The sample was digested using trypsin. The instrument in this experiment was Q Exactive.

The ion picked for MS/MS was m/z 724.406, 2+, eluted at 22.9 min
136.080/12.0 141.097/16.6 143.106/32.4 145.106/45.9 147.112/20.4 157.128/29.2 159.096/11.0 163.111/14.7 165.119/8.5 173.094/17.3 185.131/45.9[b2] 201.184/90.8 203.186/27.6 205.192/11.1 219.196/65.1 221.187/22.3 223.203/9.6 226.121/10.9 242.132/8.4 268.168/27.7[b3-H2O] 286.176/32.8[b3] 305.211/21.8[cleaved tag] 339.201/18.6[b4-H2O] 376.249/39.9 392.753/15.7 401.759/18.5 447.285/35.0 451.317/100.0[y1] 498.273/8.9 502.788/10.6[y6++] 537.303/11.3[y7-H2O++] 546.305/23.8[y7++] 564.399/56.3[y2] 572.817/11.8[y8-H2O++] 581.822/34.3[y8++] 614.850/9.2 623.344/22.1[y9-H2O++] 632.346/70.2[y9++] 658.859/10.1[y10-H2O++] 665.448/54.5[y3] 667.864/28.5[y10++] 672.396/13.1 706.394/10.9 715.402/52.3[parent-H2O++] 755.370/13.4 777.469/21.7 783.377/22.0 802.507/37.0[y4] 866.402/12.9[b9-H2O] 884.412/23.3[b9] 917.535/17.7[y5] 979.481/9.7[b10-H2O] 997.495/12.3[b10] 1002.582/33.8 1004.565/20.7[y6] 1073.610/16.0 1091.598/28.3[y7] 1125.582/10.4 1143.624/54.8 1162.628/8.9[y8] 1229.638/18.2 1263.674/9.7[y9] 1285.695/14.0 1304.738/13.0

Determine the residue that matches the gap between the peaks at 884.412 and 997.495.
Delta = 113.083; match: leucine or isoleucine (L/I) (residue mass 113.084).

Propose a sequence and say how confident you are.
LATASSDHTIK[iTRAQ8plex]
Est. probability: 99%
Also possible: none